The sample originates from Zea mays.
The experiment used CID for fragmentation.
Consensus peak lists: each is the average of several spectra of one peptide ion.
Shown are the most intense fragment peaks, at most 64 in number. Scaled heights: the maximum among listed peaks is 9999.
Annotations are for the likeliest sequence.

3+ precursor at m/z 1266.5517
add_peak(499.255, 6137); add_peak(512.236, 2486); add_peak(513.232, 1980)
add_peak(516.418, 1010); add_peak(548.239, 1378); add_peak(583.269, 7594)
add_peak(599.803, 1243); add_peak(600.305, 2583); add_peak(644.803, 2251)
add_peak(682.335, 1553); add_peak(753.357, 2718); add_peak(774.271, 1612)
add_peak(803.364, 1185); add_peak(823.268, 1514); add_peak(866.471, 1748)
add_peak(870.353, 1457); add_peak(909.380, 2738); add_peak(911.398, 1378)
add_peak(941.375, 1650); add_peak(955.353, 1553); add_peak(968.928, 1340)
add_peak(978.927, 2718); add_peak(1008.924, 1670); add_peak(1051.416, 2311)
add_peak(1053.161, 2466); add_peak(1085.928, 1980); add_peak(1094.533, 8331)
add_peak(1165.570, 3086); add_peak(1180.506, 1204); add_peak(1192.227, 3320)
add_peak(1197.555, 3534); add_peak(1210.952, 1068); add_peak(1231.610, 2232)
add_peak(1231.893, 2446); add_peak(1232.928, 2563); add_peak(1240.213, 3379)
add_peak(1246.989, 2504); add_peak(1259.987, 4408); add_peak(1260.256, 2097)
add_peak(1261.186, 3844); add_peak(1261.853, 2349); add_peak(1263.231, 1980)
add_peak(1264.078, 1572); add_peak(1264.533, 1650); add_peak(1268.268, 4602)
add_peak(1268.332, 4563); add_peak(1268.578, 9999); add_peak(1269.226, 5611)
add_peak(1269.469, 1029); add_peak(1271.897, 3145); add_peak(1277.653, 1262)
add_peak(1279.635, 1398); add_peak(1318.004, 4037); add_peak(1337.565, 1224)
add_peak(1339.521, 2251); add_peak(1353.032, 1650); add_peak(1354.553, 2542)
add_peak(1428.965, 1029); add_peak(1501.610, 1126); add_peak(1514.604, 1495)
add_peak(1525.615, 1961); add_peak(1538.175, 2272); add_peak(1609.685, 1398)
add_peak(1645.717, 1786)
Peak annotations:
y4 512.236
y5 583.269
y6 682.335
y7 753.357
y8 866.471
y10 1094.533
y11 1165.570
y12 1279.635
y22^2 1246.989
b4 499.255
b5 600.305
b22^2 1259.987
b12-17^2 644.803
b15-17^2 803.364
b27-17^2 1514.604
Call: RNEVTSDGLFSVGEMEC[+57.0215]MGC[+57.0215]C[+57.0215]VNAPMIAVADYSK
Confidence in the match: very likely
Chemical formula: C156H249N43O55S6
Matched intensity: 30%